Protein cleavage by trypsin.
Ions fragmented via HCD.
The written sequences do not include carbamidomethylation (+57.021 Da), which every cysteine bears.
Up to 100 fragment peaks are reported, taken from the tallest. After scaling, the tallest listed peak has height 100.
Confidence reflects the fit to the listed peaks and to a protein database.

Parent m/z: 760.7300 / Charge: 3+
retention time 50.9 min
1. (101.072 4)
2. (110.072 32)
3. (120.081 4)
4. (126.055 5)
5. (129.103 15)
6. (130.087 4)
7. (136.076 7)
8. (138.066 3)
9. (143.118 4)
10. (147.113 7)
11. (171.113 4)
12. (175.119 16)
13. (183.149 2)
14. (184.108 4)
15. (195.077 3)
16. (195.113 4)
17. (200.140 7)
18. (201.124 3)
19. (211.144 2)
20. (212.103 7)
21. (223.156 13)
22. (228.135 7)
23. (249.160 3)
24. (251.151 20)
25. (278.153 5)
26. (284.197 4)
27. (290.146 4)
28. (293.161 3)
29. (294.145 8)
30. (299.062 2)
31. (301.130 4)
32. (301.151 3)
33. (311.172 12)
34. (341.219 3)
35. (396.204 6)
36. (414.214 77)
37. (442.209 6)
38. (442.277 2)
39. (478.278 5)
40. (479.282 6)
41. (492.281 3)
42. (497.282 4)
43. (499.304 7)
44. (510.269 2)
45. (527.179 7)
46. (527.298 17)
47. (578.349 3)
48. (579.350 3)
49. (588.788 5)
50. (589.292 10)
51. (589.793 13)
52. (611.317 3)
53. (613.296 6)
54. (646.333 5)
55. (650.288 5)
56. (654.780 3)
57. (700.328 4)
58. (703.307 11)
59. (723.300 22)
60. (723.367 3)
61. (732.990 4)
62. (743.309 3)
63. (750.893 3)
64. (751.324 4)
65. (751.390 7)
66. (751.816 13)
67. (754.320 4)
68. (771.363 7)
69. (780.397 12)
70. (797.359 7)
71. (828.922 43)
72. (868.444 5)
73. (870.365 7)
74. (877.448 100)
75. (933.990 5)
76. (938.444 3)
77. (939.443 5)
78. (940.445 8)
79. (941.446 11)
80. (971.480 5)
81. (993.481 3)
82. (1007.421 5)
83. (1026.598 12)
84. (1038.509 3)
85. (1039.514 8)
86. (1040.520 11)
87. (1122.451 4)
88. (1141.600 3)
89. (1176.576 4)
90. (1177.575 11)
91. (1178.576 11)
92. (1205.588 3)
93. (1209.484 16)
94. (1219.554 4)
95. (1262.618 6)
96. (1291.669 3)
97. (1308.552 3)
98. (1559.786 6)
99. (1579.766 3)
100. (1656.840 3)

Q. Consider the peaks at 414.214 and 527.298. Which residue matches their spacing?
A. The gap is 113.084, which matches leucine or isoleucine (L/I), residue mass 113.084.

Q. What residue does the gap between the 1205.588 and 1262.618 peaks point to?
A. Here the gap is 57.030, a match for glycine (G) with its residue mass of 57.021.

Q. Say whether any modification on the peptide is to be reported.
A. No reportable modification.

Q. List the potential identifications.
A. LYHLPPPTVGPHSIASPPEDR
Certainty: secure

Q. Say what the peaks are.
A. {"175.119": "y1", "290.146": "y2", "613.296": "y5", "700.328": "y6", "771.363": "y7", "971.480": "y9", "1205.588": "y11", "1262.618": "y12", "1559.786": "y15", "780.397": "y15(2+)", "1656.840": "y16", "828.922": "y16(2+)", "877.448": "y17(2+)", "933.990": "y18(2+)", "414.214": "b3", "527.298": "b4", "868.444": "y17-H2O(2+)", "396.204": "b3-H2O", "249.160": "a2", "499.304": "a4", "183.149": "int LP-CO", "195.113": "int PP", "201.124": "int TV", "211.144": "int LP", "223.156": "int HL-CO", "251.151": "int HL", "301.130": "int YH", "492.281": "int PPPTV", "110.072": "H immonium", "136.076": "Y immonium"}